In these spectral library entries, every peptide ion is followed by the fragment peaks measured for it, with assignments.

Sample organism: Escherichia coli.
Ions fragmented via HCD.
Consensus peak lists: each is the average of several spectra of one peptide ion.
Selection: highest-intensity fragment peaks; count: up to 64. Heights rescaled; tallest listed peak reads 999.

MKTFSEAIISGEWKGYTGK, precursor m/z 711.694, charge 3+
197.130 ... 93
200.141 ... 74
201.125 ... 86
204.136 ... 92 "y2"
208.098 ... 74
221.130 ... 87
225.125 ... 164
242.152 ... 373
244.131 ... 77
248.163 ... 101
249.160 ... 77
260.145 ... 277 "b2"
288.121 ... 102 "SEA internal"
305.185 ... 94 "y3"
361.194 ... 94 "b3"
518.228 ... 86
525.271 ... 175 "y5"
526.778 ... 169
536.238 ... 72
556.776 ... 88 "y10 2+"
594.332 ... 107
613.315 ... 102 "y11 2+"
631.317 ... 87
649.324 ... 74
653.369 ... 118 "y6"
668.354 ... 95
679.351 ... 87
679.599 ... 72
690.312 ... 106
690.803 ... 95
694.326 ... 71
703.302 ... 249
706.022 ... 94 "parent-NH3 3+"
706.368 ... 79 "parent-NH3 3+ iso1"
709.361 ... 101
713.352 ... 102
737.365 ... 103
759.394 ... 80
767.882 ... 73
776.395 ... 169
795.378 ... 133 "b7"
797.740 ... 93
806.419 ... 81
813.419 ... 121 "y15 2+"
836.088 ... 72
839.446 ... 151 "y7"
856.427 ... 217
868.455 ... 234
886.954 ... 110 "y16 2+"
890.455 ... 72 "b8-H2O"
905.466 ... 105
907.792 ... 128
911.469 ... 73
928.479 ... 88 "y17-H2O 2+"
937.480 ... 294 "y17 2+"
945.491 ... 140
955.495 ... 81
1025.514 ... 227 "y9"
1035.517 ... 88
1052.549 ... 999
1069.568 ... 97
1112.545 ... 516 "y10"
1225.631 ... 331 "y11"
1338.717 ... 104 "y12"
Confidence: 0.99

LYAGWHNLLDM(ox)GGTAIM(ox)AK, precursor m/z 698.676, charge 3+
110.070 ... 120 "imm. H"
110.078 ... 50
120.080 ... 146
129.102 ... 172 "y1-H2O"
130.260 ... 63
136.074 ... 942 "imm. Y"
142.412 ... 61
148.627 ... 64
159.090 ... 111 "imm. W"
175.118 ... 105
178.314 ... 818
191.320 ... 84
195.109 ... 83
201.120 ... 77 "y2-NH3"
218.149 ... 170 "y2"
249.157 ... 999 "a2"
277.151 ... 335 "b2"
301.182 ... 118 "y3-CH4SO"
365.182 ... 284 "y3"
424.209 ... 151
464.240 ... 91
469.216 ... 112 "b8-H2O 2+"
478.268 ... 120 "y4"
486.242 ... 84
549.307 ... 154 "y5"
566.245 ... 99
602.307 ... 90
639.794 ... 103
650.338 ... 100 "y6"
655.355 ... 84
659.339 ... 94
668.334 ... 157
668.847 ... 148
679.324 ... 196
700.396 ... 167 "y8-CH4SO"
707.363 ... 163 "y7"
723.854 ... 88
764.384 ... 347 "y8"
765.397 ... 117 "y8 iso1"
793.428 ... 108
826.382 ... 84
827.386 ... 90
830.455 ... 84
836.914 ... 87 "y15-NH3 2+"
837.401 ... 82 "y15-NH3 2+ iso1"
842.391 ... 148 "b7"
847.438 ... 97 "y9-CH4SO"
851.479 ... 107
869.426 ... 133
874.413 ... 169
877.425 ... 284 "y17-CH4SO 2+"
902.926 ... 116
907.434 ... 206
909.441 ... 148 "y17 2+"
910.425 ... 224
927.466 ... 115
956.477 ... 142
962.456 ... 170 "y10-CH4SO"
991.447 ... 129
1026.442 ... 128 "y10"
1184.553 ... 112
1347.691 ... 121
Confidence: 0.99